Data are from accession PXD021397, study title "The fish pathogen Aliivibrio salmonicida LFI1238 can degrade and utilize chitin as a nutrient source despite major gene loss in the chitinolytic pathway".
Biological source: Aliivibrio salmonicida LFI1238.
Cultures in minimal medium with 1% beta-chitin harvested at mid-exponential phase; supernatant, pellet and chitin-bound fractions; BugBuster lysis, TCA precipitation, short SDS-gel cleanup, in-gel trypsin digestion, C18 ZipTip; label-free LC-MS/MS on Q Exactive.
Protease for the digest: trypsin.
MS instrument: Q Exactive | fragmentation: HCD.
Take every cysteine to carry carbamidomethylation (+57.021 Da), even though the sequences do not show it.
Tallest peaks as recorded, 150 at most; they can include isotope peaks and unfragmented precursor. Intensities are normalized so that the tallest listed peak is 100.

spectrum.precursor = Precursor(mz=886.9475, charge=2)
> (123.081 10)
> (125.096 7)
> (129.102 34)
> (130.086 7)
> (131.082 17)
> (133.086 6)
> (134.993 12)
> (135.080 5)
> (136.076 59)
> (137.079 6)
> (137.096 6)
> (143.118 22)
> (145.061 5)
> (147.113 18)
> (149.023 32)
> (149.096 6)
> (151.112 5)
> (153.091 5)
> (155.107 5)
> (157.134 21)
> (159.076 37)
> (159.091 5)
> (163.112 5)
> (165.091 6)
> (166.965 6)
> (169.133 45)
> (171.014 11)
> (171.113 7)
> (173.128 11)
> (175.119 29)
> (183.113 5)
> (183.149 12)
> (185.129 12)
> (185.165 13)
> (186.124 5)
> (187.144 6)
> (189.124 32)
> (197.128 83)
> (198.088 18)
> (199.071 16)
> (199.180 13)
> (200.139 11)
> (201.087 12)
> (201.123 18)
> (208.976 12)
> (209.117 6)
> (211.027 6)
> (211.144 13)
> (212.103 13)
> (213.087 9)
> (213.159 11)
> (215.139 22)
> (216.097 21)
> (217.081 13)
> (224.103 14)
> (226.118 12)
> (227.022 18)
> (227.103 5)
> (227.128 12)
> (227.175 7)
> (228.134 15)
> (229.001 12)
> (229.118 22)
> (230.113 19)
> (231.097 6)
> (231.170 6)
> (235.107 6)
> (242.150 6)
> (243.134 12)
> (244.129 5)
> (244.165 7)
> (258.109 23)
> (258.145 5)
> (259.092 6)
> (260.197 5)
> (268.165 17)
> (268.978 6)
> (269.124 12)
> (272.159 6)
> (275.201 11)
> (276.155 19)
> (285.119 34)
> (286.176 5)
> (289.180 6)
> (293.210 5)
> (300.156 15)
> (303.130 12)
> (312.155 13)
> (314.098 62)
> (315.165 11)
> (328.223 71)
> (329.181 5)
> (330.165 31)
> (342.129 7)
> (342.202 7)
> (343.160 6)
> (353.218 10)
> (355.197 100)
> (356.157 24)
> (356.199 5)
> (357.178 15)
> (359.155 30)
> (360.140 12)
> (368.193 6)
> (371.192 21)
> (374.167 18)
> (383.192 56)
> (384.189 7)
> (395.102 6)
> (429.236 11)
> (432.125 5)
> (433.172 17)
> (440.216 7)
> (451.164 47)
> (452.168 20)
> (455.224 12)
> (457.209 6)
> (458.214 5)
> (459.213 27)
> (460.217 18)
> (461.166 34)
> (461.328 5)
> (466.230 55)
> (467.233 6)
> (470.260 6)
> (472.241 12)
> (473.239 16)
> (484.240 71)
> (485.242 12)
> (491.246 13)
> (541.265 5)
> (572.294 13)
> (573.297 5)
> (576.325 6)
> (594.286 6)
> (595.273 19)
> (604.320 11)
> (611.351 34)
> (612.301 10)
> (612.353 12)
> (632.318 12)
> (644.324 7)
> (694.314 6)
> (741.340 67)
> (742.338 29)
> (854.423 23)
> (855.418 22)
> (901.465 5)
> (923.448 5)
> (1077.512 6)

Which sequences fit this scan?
{"(pyro)-QSAITQELSEIVSGASAV": "99%"}

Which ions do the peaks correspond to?
mz,ion
189.124,y2
276.155,y3
491.246,y6
199.071,b2
383.192,b4
484.240,b5
612.301,b6
741.340,b7
854.423,b8
171.113,y2-H2O
258.145,y3-H2O
329.181,y4-H2O
473.239,y6-H2O
901.465,y10-H2O
466.230,b5-H2O
594.286,b6-H2O
595.273,b6-NH3
923.448,b9-H2O
355.197,a4
356.199,a4 M+1
467.233,b5-H2O M+1
485.242,b5 M+1
742.338,b7 M+1

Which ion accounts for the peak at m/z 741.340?
m/z 741.340 is identified as b7, representing the first 7 residues (QSAITQE), charge 1+.